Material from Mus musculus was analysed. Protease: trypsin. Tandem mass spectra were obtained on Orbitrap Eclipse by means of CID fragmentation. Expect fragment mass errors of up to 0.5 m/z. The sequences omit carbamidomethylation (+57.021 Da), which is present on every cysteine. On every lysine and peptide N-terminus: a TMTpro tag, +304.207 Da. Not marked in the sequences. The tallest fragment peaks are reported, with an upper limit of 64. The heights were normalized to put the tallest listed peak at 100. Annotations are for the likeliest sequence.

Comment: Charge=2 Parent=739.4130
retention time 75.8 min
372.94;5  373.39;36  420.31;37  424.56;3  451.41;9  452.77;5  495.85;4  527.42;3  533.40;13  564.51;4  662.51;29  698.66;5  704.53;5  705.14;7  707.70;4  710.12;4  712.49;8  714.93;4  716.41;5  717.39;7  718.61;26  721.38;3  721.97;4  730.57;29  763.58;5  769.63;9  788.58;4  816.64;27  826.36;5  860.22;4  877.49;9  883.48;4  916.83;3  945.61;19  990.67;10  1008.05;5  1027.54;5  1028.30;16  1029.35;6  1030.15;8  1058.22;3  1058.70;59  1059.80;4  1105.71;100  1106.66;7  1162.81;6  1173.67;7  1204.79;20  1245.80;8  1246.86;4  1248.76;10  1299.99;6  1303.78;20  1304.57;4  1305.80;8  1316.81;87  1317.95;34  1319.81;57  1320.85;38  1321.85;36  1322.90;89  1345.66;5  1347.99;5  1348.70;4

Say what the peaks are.
mz,ion
1105.71,b7
1058.70,y9
420.31,b1
373.39,y3
730.57,prec-H2O^2
662.51,b3
816.64,y7
1204.79,b8
1303.78,b9
945.61,y8
533.40,b2
990.67,b6
877.49,b5
1106.66,b7 iso1
763.58,b4
1059.80,y9 iso1

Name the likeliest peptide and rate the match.
DIETNLDVVR (prob. 99%)

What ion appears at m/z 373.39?
It is y3 at m/z 373.39: the last 3 residues (VVR), charge 1+.

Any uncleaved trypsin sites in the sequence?
None.

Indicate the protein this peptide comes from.
Retinal-specific phospholipid-transporting ATPase ABCA4 (Abca4, O35600), residues 993 to 1002.